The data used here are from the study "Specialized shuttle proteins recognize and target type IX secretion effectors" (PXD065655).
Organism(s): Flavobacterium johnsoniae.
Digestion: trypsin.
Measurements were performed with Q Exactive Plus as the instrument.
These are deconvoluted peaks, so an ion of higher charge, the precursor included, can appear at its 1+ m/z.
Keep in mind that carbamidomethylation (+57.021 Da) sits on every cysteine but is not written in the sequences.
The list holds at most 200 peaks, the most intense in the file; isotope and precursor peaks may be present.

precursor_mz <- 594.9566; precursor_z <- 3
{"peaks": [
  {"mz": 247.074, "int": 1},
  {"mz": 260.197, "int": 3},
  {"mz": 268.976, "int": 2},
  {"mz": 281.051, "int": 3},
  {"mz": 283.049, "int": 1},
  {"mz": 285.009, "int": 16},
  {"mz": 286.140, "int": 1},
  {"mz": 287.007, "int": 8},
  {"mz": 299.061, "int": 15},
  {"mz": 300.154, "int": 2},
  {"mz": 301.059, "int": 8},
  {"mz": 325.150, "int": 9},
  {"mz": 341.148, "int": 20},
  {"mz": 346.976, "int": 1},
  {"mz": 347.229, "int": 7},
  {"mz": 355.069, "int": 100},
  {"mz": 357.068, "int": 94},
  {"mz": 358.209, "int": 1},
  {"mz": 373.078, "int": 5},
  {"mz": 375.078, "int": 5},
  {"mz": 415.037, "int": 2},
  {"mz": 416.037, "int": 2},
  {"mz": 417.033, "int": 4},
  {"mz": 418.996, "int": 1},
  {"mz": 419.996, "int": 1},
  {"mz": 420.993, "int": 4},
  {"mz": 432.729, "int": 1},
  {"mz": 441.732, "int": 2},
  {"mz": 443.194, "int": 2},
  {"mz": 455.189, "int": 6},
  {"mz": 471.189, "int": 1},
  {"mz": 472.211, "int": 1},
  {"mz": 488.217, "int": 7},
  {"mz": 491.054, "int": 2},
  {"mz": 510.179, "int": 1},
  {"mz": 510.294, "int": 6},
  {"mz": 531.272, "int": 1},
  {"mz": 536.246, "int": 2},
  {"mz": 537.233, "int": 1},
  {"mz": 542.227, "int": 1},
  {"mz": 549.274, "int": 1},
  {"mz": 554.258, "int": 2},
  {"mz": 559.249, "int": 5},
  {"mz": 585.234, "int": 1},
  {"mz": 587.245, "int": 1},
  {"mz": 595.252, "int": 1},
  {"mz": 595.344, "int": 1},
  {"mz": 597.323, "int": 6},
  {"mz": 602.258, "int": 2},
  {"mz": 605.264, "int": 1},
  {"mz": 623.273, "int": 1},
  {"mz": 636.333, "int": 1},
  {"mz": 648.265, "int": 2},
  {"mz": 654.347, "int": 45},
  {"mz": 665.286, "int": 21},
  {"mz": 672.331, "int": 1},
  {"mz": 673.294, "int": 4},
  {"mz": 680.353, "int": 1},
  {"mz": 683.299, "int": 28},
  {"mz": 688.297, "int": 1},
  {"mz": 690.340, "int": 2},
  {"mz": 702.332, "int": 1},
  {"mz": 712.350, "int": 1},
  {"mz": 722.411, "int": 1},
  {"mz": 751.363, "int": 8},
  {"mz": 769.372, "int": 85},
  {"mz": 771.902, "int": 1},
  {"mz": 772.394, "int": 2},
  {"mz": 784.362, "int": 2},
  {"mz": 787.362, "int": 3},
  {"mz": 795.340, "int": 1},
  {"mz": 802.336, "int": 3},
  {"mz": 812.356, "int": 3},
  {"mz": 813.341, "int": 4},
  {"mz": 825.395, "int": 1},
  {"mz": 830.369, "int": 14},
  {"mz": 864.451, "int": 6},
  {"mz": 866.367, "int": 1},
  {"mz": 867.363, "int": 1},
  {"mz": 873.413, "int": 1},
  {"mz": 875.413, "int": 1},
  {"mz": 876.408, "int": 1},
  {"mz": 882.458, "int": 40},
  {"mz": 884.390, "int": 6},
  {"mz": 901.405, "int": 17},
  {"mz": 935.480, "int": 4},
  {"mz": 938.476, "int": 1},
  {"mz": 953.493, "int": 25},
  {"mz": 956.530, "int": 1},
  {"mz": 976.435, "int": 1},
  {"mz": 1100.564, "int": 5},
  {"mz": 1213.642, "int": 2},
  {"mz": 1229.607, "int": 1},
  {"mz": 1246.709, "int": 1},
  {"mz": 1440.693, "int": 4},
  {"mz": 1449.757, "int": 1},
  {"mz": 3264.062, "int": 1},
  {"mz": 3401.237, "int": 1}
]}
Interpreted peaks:
  260.197 y2
  286.140 internal LDG
  300.154 internal ALD
  325.150 b3-18
  341.148 internal PNE
  347.229 y3
  432.729 y8-18^2
  441.732 y8^2
  455.189 internal NPNE
  488.217 internal PNEF
  510.294 y4
  536.246 b5-18
  537.233 b5-17
  554.258 b5
  559.249 internal PNEFA
  597.323 y5
  636.333 y6-18
  654.347 y6
  665.286 b6-18
  672.331 y12^2
  683.299 b6
  751.363 y7-18
  769.372 y7
  812.356 b7-18
  813.341 b7-17
  830.369 b7
  864.451 y8-18
  873.413 a8
  882.458 y8
  901.405 b8
  935.480 y9-18
  953.493 y9
  1100.564 y10
  1229.607 y11
  1440.693 y13
Proposed peptide: EVNPNEFALDGSYSLK, probability 99%
PTMs: none
Molecular formula: C79H119N19O28
Calculated mass: 1781.8472 Da
Precursor error: +0.4 ppm
Backbone bonds with an ion: 12 of 15
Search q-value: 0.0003
Source protein: Type IX secretion system protein PorV domain-containing protein (SAMN05444388_101379, A0A1M5GEL9)
Residues: 132-147
Species: Flavobacterium johnsoniae
Precursor neutral mass: 1781.848 Da